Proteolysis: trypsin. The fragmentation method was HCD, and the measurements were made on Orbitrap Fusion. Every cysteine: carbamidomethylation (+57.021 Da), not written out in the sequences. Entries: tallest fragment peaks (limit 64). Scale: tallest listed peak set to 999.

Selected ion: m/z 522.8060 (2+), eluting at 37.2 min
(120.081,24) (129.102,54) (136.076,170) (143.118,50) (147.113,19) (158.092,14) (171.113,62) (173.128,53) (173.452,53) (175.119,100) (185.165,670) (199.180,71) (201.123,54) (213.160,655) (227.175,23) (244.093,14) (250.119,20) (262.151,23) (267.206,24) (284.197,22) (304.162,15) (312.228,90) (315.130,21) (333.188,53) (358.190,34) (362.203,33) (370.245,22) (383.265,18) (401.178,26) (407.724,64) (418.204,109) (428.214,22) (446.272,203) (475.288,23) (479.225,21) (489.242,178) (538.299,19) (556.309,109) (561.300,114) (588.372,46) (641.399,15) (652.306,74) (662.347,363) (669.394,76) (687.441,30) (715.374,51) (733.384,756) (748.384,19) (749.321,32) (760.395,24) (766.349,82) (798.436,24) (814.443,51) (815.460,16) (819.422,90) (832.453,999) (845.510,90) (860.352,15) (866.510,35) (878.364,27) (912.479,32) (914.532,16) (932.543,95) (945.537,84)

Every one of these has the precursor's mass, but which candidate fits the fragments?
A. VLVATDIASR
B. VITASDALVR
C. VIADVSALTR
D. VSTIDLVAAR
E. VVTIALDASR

A: VLVATDIASR.

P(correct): 99%
Explained peaks:
ion	m/z
y8	832.453
y7	733.384
a2	185.165
b2	213.160
y6	662.347
y4	446.272
y5	561.300
y1	175.119
b3	312.228
y9	945.537
y8-18^2+	407.724
int. VA	171.113
y3	333.188
y8-18	814.443
y7-18	715.374
int. VA-28	143.118
y7-18^2+	358.190
y2	262.151
int. LVA	284.197
b4	383.265
y1-17	158.092
Probably mixed in: LSGTVLISGAK (2+), giving y1 147.113, b2 201.123, y4 362.203, y5 475.288, y6 588.372, y7 687.441, y9 845.510, y10 932.543